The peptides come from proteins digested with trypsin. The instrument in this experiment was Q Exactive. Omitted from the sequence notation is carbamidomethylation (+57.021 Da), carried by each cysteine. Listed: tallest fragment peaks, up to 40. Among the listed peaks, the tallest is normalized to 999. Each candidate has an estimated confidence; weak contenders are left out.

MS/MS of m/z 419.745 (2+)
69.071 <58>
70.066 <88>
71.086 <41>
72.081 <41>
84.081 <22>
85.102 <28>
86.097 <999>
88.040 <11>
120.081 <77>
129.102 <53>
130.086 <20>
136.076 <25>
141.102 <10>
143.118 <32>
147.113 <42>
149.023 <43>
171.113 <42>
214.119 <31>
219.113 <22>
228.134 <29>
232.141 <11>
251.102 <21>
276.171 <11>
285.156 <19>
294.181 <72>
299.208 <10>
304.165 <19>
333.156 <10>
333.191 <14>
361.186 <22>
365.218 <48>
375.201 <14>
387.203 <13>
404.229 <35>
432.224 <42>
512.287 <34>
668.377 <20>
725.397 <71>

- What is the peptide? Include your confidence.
  IGGVFAFK (very strong)

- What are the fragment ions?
  86.097 imm(L/I) | 120.081 imm(F) | 294.181 y(2) | 725.397 y(7) | 129.102 y(1)-H2O | 365.218 y(3) | 147.113 y(1) | 171.113 b(2) | 72.081 imm(V) | 512.287 y(4) | 143.118 a(2) | 214.119 GGV internal | 228.134 b(3) | 84.081 imm(K-NH3) | 361.186 GGVF internal | 219.113 FA internal | 130.086 y(1)-NH3 | 668.377 y(6) | 304.165 GVF internal | 375.201 GVFA internal | 276.171 y(2)-H2O

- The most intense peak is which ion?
  Identity of m/z 86.097: imm(L/I) - the immonium ion of leucine or isoleucine.